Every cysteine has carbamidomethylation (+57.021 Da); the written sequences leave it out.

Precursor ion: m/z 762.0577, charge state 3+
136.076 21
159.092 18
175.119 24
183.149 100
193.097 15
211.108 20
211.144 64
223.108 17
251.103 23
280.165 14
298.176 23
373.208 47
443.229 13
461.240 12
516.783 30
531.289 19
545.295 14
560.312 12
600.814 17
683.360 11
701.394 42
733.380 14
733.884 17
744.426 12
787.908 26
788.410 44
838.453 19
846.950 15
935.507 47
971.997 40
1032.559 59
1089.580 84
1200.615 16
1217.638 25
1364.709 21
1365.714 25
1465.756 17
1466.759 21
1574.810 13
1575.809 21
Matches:
  VGAGLAENQNLSEAWSKIPEK[Carbamyl] (prob. 0.20)
  VGAGLAENQNLSEAWSK[Carbamyl]IPEK (prob. 0.10)
Positional isomers that this scan does not fully resolve.
Identified fragments (top candidate):
136.076 21 n/a
159.092 18 W immonium
175.119 24 n/a
183.149 100 n/a
193.097 15 n/a
211.108 20 n/a
211.144 64 n/a
223.108 17 n/a
251.103 23 n/a
280.165 14 n/a
298.176 23 n/a
373.208 47 n/a
443.229 13 n/a
461.240 12 n/a
516.783 30 n/a
531.289 19 n/a
545.295 14 n/a
560.312 12 n/a
600.814 17 n/a
683.360 11 n/a
701.394 42 n/a
733.380 14 n/a
733.884 17 n/a
744.426 12 y6
787.908 26 n/a
788.410 44 n/a
838.453 19 n/a
846.950 15 n/a
935.507 47 n/a
971.997 40 n/a
1032.559 59 n/a
1089.580 84 n/a
1200.615 16 n/a
1217.638 25 y10
1364.709 21 n/a
1365.714 25 n/a
1465.756 17 n/a
1466.759 21 n/a
1574.810 13 n/a
1575.809 21 n/a

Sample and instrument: Sample species: Cajanus cajan. Sample conditions: material: leaf. The sample was digested using trypsin. Spectrometer: Q Exactive HF.